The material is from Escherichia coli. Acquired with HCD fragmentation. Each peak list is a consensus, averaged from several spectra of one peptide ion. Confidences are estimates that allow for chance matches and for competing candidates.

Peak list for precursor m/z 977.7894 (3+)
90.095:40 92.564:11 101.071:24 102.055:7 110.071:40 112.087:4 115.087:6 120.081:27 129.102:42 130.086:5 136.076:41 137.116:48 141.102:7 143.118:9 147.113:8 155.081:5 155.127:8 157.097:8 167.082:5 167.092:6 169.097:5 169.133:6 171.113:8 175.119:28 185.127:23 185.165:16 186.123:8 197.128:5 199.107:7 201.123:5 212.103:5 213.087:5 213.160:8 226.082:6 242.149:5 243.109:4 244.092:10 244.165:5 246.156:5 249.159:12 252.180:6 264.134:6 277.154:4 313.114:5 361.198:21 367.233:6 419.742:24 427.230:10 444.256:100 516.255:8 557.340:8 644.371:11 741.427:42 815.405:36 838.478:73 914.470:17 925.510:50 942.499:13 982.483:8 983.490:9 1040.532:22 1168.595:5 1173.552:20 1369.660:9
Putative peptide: PFRDLGEVSGDSCQASNQDSPPSIPTAR, confident, 99%
Mods: none; Calculated monoisotopic mass: 2930.3465 Da; Share of listed intensity explained: 56%; Bond coverage: 15 of 27; Stretches of unproven order: P1-D4, L5-E7, S9-D11, S12-A15, S16-N17, P25-T26
Marked peaks: 175.119 y1; 246.156 y2; 444.256 y4; 557.340 y5; 644.371 y6; 741.427 y7; 838.478 y8; 419.742 y8++; 925.510 y9; 1040.532 y10; 1168.595 y11; 1369.660 y13; 516.255 b4; 815.405 b7; 914.470 b8; 1173.552 b11; 427.230 y4-NH3; 983.490 b9-H2O; 143.118 internal LG-CO; 171.113 internal LG; 199.107 internal PT; 201.123 internal SI; 243.109 internal NQ; 244.092 internal QD; 101.071 immonium Q; 102.055 immonium E; 112.087 immonium R-NH3; 120.081 immonium F